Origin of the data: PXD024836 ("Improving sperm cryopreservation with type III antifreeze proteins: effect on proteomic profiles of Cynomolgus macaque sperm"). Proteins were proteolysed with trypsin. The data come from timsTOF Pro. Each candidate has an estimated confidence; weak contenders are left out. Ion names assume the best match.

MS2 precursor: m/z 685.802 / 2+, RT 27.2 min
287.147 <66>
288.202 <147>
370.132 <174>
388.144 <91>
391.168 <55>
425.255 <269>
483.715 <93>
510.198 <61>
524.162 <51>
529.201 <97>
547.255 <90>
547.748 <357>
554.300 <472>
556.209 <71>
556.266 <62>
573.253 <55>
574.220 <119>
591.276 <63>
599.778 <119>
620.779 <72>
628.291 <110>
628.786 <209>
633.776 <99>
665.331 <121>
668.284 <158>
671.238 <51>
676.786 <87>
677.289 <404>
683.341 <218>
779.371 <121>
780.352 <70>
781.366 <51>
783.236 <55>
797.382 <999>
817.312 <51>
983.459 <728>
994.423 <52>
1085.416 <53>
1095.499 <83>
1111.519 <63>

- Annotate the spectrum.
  {"797.382": "y_6", "983.459": "y_7", "554.300": "y_4", "677.289": "prec-NH3++", "547.748": "y_8-NH3++", "425.255": "y_3", "683.341": "y_5", "370.132": "b_4-H2O", "288.202": "y_2", "665.331": "y_5-H2O", "779.371": "y_6-H2O", "599.778": "y_9++", "574.220": "b_5", "628.291": "y_10++", "483.715": "y_7-NH3++", "388.144": "b_4", "547.255": "y_8-H2O++", "556.209": "b_5-H2O", "780.352": "y_6-NH3", "1111.519": "y_8", "556.266": "y_8++", "817.312": "b_7", "671.238": "b_6-NH3"}

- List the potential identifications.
  DGSQWNEEHLR, probability 99%

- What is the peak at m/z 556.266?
  That's y_8++ at m/z 556.266, in other words the last 8 residues (QWNEEHLR), charge 2+.

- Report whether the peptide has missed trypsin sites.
  No, none.

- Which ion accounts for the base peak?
  The signal at m/z 797.382 is annotated y_6: the last 6 residues (NEEHLR), charge 1+.

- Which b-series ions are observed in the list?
  b4, b5 and b7.